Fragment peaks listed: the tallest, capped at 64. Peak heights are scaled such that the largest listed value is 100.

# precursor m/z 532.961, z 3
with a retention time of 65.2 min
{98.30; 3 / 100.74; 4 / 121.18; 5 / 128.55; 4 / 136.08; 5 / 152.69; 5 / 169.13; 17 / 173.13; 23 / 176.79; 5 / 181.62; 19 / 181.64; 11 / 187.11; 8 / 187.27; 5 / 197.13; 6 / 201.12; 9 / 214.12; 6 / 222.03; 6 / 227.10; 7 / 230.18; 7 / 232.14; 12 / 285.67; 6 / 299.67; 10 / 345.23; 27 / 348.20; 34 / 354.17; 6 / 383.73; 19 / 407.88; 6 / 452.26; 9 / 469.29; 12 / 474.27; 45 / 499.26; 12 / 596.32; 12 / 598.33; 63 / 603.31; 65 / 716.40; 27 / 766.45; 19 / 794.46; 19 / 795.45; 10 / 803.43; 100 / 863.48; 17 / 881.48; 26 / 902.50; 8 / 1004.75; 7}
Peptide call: VNRVEPVSLEELGR [99%]
Modified residues: none | Monoisotopic mass: 1595.8631 Da | Intensity explained: 80% | Cleavages seen: 10 of 13 | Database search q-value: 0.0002 | Residues whose order the peaks leave open: V1-N2, R3-V4, G13-R14
Peaks accounted for: {"y(7)": 803.43, "y(5)": 603.31, "b(5)": 598.33, "y(4)": 474.27, "b(6)++": 348.20, "y(3)": 345.23, "y(6)": 716.40, "b(8)": 881.48, "int(SL-CO)": 173.13, "a(7)": 766.45, "b(7)": 794.46, "b(8)-H2O": 863.48, "int(PV-CO)": 169.13, "b(4)": 469.29, "y(2)": 232.14, "int(NRVE)": 499.26, "b(5)++": 299.67, "int(SL)": 201.12, "b(4)-NH3": 452.26, "y(8)": 902.50, "int(VS)": 187.11, "int(EP)": 227.10, "int(PV)": 197.13, "b(2)": 214.12}

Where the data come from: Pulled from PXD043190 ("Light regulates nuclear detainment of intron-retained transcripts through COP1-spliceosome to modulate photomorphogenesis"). Material from Arabidopsis thaliana was analysed. The sample: genotype: DCS2 overexpression (YFP tag); treatment: immunoprecipitation bait DCS2 (YFP tag). The digesting enzyme was trypsin. Instrument: Orbitrap Fusion (fragmentation by HCD).